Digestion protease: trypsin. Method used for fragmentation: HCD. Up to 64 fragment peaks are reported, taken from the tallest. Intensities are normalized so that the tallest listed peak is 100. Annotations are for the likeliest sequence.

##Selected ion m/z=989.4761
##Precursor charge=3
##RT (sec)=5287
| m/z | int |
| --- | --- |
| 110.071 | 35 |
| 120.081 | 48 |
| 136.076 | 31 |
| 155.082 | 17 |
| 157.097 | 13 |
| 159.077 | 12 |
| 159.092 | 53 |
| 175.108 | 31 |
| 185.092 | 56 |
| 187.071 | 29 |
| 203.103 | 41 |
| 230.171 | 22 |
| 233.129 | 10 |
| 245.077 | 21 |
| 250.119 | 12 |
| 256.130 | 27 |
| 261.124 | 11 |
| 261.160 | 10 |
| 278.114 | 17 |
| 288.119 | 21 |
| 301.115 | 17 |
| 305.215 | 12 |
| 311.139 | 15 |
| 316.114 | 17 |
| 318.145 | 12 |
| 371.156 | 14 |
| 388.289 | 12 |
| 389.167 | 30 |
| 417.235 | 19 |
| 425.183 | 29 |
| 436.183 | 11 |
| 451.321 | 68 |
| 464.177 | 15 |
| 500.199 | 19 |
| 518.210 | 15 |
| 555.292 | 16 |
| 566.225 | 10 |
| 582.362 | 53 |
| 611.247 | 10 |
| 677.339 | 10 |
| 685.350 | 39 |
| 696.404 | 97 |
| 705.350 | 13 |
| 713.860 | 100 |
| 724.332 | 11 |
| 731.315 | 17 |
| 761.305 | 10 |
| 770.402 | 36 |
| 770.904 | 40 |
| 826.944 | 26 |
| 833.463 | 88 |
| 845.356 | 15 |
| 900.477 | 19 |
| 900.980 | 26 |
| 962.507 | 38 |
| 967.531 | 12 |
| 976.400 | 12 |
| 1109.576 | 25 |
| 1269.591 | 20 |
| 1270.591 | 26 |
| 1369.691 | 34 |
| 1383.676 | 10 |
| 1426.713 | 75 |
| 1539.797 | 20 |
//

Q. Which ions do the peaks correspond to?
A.
m/z 713.860: y9++
m/z 696.404: y3
m/z 833.463: y4
m/z 1426.713: y9
m/z 451.321: y1
m/z 185.092: b2-H2O
m/z 582.362: y2
m/z 159.092: imm. W
m/z 120.081: imm. F
m/z 203.103: b2
m/z 770.904: y10++ iso1
m/z 685.350: y8++
m/z 962.507: y5
m/z 770.402: y10++
m/z 110.071: imm. H
m/z 1369.691: y8
m/z 136.076: imm. Y
m/z 175.108: a2
m/z 389.167: b4
m/z 425.183: NYF internal
m/z 187.071: AD internal
m/z 256.130: b3-H2O
m/z 826.944: y11++
m/z 900.980: y12++ iso1
m/z 1109.576: y6
m/z 288.119: TAD internal
m/z 245.077: DE internal
m/z 1539.797: y10
m/z 500.199: b5-H2O
m/z 900.477: y12++
m/z 417.235: y4++
m/z 301.115: GEN internal
m/z 155.082: GP internal
m/z 278.114: NY internal
m/z 316.114: ADE internal
m/z 555.292: y6++
m/z 518.210: b5
m/z 464.177: GENY internal
m/z 311.139: YF internal
m/z 371.156: b4-H2O
m/z 705.350: y9-NH3++
m/z 159.077: AD-CO internal
m/z 318.145: GPY internal
m/z 250.119: NY-CO internal
m/z 305.215: cleaved tag
m/z 261.124: PY internal
m/z 233.129: PY-CO internal
m/z 261.160: FL internal
m/z 761.305: b7

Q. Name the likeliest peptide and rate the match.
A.
1. TTADEWGENYFLIGPYFEHNMK[+304.2071] - 99%

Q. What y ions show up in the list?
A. y1, y2, y3, y4, y5, y6, y8, y9, y10, y11 and y12.

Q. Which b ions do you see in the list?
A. b2, b4, b5 and b7.

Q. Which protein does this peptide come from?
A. Glycogen [starch] synthase, liver (Gys2, Q8VCB3, Mus musculus), residues 54 to 75.